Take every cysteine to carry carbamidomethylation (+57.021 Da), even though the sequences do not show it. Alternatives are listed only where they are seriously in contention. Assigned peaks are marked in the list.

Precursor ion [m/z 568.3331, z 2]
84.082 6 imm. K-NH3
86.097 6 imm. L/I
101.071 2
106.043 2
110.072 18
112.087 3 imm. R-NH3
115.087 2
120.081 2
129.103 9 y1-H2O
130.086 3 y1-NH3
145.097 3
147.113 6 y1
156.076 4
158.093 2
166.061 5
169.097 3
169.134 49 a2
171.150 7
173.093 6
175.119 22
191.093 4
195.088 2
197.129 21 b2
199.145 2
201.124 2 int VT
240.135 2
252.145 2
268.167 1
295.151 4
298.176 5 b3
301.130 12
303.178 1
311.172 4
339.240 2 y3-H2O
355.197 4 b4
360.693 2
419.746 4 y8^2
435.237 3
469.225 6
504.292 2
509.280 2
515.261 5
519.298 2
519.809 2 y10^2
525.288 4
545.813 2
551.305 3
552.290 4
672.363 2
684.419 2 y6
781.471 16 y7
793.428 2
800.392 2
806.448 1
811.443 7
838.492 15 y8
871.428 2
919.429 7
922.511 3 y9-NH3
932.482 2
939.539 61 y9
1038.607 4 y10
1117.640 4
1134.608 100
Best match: PVTGPGNRPLK, probability 99%
Modifications: none
Elemental formula: C50H86N16O14
Theoretical neutral mass: 1134.6509 Da
Matched intensity: 45%
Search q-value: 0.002
Protein match: DNA-directed RNA polymerase subunit beta' (rpoC, A0ABY3Z3N9)
Protein positions: 390-400
Taxon: Streptomyces rimosus
Neutral mass: 1134.652 Da

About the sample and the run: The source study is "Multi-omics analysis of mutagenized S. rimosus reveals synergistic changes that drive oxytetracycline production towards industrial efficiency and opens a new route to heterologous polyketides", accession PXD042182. Origin (species): Streptomyces rimosus subsp. rimosus. Recorded for this sample: material: cells. The proteins underwent trypsin digestion. Instrument of acquisition: Q Exactive HF. The peak lists were processed by MaxQuant, which moves fragments of known charge to their 1+ m/z.